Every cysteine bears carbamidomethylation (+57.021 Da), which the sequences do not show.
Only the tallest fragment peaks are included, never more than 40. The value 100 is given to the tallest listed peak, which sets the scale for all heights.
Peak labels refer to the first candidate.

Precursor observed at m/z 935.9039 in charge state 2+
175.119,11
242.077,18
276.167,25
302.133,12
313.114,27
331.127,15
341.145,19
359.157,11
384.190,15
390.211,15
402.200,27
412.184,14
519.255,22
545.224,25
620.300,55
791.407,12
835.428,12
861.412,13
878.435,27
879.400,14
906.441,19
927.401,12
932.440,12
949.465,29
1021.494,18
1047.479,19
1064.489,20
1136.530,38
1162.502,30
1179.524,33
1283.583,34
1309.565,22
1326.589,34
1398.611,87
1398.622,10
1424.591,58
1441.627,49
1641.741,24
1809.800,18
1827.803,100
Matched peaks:
- y1 +R, 175.119
- y2 +T, 276.167
- y3 +N, 390.211
- y4 +E, 519.255
- y5 +T, 620.300
- y6 +K[Carbamyl], 791.407
- y7 +S, 878.435
- y8 +A, 949.465
- y9 +D, 1064.489
- y10 +D, 1179.524
- y11 +F, 1326.589
- y12 +D, 1441.627
- b4, 331.127
- b6 +VD, 545.224
- y7-NH3, 861.412
- y8-NH3, 932.440
- y9-NH3, 1047.479
- y10-NH3, 1162.502
- y11-NH3, 1309.565
- y12-NH3, 1424.591
- b4-H2O, 313.114
- b5-H2O, 412.184
- prec-NH3++, 927.401
- internal SVD, 302.133
- internal DGSV, 359.157
- internal K[Carbamyl]TE-H2O, 384.190
- internal K[Carbamyl]TE, 402.200
Peptide call: ADGSVDFDDASK[Carbamyl]TENTR
Probability correct: 90%
Error: -2.4 ppm | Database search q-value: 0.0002 | Precursor neutral mass: 1869.793 Da | Order not fixed by the main ion series: A1-S4

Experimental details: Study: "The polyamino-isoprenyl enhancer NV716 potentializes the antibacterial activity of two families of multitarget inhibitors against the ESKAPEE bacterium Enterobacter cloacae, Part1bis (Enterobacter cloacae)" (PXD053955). Source species: Enterobacter cloacae. The proteins had been digested by trypsin. Spectra from Q Exactive Plus. Multiply charged fragments may be listed at their singly charged m/z, since the data were charge-deconvoluted.